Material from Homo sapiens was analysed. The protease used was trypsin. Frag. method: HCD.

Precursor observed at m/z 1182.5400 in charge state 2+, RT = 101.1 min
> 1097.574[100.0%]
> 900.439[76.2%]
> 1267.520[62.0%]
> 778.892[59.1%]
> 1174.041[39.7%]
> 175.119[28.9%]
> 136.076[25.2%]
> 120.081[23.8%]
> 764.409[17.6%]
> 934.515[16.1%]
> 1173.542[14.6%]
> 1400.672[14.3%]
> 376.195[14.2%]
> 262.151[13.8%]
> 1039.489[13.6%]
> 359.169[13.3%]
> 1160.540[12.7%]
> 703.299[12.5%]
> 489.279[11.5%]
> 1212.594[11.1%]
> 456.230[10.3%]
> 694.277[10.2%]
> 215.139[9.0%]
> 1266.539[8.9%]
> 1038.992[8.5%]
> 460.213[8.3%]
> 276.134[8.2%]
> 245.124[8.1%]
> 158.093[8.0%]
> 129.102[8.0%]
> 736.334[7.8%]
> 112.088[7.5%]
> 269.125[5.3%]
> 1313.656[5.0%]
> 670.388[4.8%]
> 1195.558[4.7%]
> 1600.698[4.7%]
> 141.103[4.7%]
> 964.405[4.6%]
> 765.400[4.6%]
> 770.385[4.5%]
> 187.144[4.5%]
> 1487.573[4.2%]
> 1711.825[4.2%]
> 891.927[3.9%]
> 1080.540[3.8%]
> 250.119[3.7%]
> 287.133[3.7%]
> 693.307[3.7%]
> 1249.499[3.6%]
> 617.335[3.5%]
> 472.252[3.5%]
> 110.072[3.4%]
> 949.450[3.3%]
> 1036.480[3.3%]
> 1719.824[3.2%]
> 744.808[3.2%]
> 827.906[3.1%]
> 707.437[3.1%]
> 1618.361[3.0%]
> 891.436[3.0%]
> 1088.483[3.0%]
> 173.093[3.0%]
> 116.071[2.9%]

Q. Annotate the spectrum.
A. 112.088 immonium R-17, 120.081 immonium F, 136.076 immonium Y, 158.093 y1-17, 173.093 b2, 175.119 y1, 245.124 y2-17, 262.151 y2, 269.125 b3-18, 276.134 internal-FQ, 287.133 b3, 359.169 y3-17, 376.195 y3, 460.213 internal-DRST, 472.252 y4-17, 489.279 y4, 617.335 y5, 764.409 y6, 770.385 y13-17^2, 778.892 y13^2, 827.906 y14-17^2, 891.436 y16-18^2, 891.927 y16-17^2, 900.439 y16^2, 934.515 y8, 949.450 y17-17^2, 964.405 b9, 1039.489 y18^2, 1080.540 y9-17, 1097.574 y9, 1173.542 parent-18^2, 1174.041 parent-17^2, 1195.558 y10-17, 1212.594 y10, 1249.499 b12-18, 1267.520 b12, 1313.656 y11, 1400.672 y12, 1600.698 b15, 1711.825 y15-17

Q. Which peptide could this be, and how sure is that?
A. ATNYN[+0.9840]AGDRSTDYGIFQINSR, 90%

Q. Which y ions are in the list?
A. y1, y2, y3, y4, y5, y6, y8, y9, y10, y11, y12, y13, y16 and y18.

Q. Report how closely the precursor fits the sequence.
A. The m/z should be 1182.5462 in theory, so the error is -5.2 ppm.